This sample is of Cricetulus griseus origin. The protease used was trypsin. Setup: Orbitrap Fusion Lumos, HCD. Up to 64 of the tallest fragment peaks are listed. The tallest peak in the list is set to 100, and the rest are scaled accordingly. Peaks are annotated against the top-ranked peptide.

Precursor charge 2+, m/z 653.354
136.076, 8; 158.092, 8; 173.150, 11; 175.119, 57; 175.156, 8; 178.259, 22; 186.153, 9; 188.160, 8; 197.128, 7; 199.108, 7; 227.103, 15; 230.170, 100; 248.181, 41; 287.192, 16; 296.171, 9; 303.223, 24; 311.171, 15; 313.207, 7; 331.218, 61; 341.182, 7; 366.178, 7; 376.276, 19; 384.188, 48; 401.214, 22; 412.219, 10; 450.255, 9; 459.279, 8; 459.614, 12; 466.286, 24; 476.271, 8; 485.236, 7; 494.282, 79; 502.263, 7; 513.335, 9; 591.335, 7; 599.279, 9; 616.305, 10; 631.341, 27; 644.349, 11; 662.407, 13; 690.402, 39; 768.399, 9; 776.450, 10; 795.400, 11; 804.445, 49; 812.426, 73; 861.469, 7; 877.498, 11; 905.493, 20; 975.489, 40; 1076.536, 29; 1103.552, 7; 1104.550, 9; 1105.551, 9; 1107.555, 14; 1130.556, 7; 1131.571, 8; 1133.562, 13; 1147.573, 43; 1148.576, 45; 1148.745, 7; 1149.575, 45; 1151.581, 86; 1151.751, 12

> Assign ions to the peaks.
136.08: Y immonium; 158.09: y1-NH3; 175.12: y1; 197.13: int. PV; 199.11: int. TP; 227.10: int. PE; 230.17: intact tag; 303.22: a1; 311.17: int. PVN; 331.22: b1; 384.19: y3-NH3; 401.21: y3; 412.22: int. PVNT; 466.29: a2; 476.27: b2-H2O; 485.24: y4-NH3; 494.28: b2; 502.26: y4; 591.34: b3; 599.28: y5-NH3; 616.31: y5; 644.35: parent-H2O 2+; 662.41: a4; 690.40: b4; 776.45: a5; 795.40: y7-NH3; 804.45: b5; 812.43: y7; 877.50: a6; 905.49: b6; 975.49: y8

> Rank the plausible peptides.
  (tmt)-TYPVNTPER	near certain, 99%

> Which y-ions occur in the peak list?
y1, y3, y4, y5, y7 and y8.